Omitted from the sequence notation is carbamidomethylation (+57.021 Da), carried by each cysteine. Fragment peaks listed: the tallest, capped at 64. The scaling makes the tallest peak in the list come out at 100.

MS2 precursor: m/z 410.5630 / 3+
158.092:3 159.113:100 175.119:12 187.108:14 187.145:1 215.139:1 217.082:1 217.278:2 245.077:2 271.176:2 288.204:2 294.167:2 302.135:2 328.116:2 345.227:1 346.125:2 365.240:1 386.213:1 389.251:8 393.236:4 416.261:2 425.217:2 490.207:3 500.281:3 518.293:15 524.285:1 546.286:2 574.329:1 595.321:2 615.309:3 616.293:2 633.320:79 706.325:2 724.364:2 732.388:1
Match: RHVIEAVYSR
Confidence in the match: 90%
Modifications: none
Chemical formula: C54H88N18O15
Error: -0.4 ppm
Backbone bonds with an ion: 7 of 9
Protein match: Protein phosphatase 1B (PPM1B, O62830)
Residues: 365-374
Residues the ladder does not order: R1-H2, Y8-S9
Identified fragments: 175.119 [y1], 393.236 [b3], 158.092 [y1-NH3], 724.364 [y6], 425.217 [y3], 294.167 [b2], 595.321 [y5], 365.240 [a3], 524.285 [y4]

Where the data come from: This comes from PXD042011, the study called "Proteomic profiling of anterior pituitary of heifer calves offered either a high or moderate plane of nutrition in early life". Taxon: Bos taurus. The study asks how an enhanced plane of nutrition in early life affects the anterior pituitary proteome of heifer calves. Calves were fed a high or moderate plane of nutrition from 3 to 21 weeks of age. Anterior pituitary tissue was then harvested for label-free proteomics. Cleaved with trypsin. The spectra come from Q Exactive HF, and fragmentation was by HCD.